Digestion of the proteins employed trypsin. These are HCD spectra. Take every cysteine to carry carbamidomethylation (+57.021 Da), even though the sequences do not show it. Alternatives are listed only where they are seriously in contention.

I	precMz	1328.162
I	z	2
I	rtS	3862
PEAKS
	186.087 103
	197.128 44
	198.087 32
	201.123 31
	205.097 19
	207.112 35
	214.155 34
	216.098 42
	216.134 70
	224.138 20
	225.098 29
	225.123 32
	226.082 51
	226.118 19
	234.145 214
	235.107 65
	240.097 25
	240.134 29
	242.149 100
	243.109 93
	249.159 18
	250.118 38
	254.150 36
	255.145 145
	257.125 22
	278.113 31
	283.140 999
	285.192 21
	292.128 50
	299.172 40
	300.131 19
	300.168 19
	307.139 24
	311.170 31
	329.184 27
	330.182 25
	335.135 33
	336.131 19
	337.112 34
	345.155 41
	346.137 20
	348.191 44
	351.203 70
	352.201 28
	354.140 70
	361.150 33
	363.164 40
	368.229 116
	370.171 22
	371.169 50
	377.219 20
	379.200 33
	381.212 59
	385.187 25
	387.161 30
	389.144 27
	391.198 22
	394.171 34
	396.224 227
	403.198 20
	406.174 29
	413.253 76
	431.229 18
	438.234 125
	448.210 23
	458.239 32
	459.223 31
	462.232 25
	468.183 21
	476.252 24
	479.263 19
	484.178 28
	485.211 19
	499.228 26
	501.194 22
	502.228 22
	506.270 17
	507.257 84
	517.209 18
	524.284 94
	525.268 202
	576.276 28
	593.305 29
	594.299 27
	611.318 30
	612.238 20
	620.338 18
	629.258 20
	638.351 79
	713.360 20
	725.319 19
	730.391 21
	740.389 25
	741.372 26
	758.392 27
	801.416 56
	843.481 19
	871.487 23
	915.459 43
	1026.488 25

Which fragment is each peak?
186.087 internal GQ
198.087 internal QS-H2O
201.123 internal LS
205.097 internal GF
207.112 internal SF-CO
214.155 internal QL-CO
216.098 internal QS
216.134 y2-H2O
234.145 y2
235.107 internal SF
242.149 internal QL
243.109 internal NQ
250.118 internal NY-CO
255.145 a3
257.125 internal QQ
278.113 internal NY
283.140 b3
292.128 internal SGF
299.172 internal GQL
300.131 internal GNQ
311.170 internal LQS-H2O
329.184 internal LQS
330.182 internal SFL-H2O
345.155 internal QSF-H2O
348.191 internal SFL
363.164 internal QSF
368.229 a4
371.169 internal QNQ
379.200 b4-NH3
381.212 y3
387.161 internal SGNQ
391.198 internal NYL
396.224 b4
406.174 internal QNY
438.234 y4
476.252 internal LQSF
485.211 internal NQNQ
499.228 internal QNQQ
506.270 b5-H2O
507.257 b5-NH3
524.284 b5
525.268 y5
593.305 b6-H2O
611.318 b6
620.338 y6-H2O
638.351 y6
730.391 a7
758.392 b7
801.416 y7
915.459 y8
1026.488 y9-NH3

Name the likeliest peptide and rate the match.
PGQLQSFLLSGNQNQQNYLSGFSK
Conf.: firm, 99%

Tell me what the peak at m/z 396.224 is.
The signal at m/z 396.224 corresponds to b4, namely the first 4 residues (PGQL), charge 1+.